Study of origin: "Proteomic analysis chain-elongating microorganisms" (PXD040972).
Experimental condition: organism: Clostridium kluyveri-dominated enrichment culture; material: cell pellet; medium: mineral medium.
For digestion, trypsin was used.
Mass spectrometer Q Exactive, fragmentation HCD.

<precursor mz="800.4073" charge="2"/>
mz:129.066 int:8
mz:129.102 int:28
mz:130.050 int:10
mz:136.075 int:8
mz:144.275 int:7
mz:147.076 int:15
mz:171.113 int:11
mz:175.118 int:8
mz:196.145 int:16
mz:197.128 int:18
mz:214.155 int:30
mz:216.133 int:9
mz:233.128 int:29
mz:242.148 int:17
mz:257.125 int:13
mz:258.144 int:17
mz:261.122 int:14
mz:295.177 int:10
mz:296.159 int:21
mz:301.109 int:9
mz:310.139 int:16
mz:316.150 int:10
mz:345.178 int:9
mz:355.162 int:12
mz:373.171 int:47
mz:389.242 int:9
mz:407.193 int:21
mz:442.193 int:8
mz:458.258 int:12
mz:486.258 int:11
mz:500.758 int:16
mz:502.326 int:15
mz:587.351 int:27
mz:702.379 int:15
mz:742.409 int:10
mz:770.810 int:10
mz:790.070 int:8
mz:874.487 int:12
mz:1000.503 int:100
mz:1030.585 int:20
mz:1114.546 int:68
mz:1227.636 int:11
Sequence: SDLGINPSNDGEIIR
Conf.: 90%
Mods: none
Formula: C66H110N20O26
Mass error: +6.3 ppm
Intensity explained: 47%
Backbone bonds with an ion: 7 of 14
Order not fixed by the main ion series: S1-L3, P7-N9, G11-I14
Peak annotations:
- 171.113: int. LG
- 175.118: y(1)
- 316.150: b(3)
- 345.178: a(4)
- 355.162: b(4)-H2O
- 373.171: b(4)
- 458.258: a(5)
- 486.258: b(5)
- 500.758: y(9)^2
- 587.351: y(5)
- 702.379: y(6)
- 1000.503: y(9)
- 1114.546: y(10)
- 1227.636: y(11)